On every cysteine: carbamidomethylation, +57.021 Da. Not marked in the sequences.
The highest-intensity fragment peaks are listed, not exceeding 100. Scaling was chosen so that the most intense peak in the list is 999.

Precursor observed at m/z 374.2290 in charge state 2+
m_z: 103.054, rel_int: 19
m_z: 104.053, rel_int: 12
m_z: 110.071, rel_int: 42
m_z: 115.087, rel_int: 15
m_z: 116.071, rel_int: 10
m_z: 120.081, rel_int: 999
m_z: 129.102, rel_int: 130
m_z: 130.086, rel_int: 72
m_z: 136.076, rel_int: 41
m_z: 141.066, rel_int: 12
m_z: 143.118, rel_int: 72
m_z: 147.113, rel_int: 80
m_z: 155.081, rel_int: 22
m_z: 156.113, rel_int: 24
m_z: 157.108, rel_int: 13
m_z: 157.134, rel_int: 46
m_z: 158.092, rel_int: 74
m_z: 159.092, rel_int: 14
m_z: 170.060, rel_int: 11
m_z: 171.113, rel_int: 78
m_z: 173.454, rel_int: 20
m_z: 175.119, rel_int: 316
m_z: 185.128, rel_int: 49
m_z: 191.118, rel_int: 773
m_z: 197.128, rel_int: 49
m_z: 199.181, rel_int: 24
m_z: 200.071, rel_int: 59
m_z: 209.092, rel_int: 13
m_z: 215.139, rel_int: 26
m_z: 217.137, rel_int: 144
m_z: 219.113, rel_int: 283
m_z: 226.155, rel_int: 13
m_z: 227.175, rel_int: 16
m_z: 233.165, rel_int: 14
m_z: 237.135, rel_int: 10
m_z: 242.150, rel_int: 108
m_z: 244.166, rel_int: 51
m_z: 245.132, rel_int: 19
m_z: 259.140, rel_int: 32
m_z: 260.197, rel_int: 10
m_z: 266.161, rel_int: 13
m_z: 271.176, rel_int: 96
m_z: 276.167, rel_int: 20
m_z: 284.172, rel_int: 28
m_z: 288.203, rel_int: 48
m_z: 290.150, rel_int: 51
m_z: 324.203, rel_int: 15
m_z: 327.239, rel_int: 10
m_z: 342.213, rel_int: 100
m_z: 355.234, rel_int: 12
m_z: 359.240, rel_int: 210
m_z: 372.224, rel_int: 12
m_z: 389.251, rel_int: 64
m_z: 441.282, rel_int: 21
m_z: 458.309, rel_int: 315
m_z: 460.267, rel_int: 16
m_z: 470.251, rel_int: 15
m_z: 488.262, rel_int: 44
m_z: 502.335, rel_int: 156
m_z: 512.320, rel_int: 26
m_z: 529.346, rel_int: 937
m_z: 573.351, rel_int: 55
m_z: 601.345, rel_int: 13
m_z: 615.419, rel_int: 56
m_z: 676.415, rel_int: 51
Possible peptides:
1) AFAVALR (0.99)
Chemical formula: C35H58N10O8
Explained intensity: 75%
Cleavages seen: 6 of 6
Order not shown by the fragments: none
Fragment ions: imm F at 120.081, int. AV-CO at 143.118, y1-H2O at 157.108, int. AL-CO at 157.134, y1-NH3 at 158.092, int. AV at 171.113, y1 at 175.119, int. AL at 185.128, a2 at 191.118, b2 at 219.113, int. AVA at 242.150, y2-NH3 at 271.176, y2 at 288.203, b3 at 290.150, y3-NH3 at 342.213, int. AVAL at 355.234, y3 at 359.240, y4-NH3 at 441.282, y4 at 458.309, y5-NH3 at 512.320, y5 at 529.346, y6 at 676.415

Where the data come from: Species in the dataset: Sulfurospirillum multivorans and Sulfurospirillum cavolei NBRC 109482. Conditions of this sample: material: cells; extract: crude extract, short SDS gel cleanup. Protease: trypsin. Data were collected with HCD fragmentation on Orbitrap Fusion.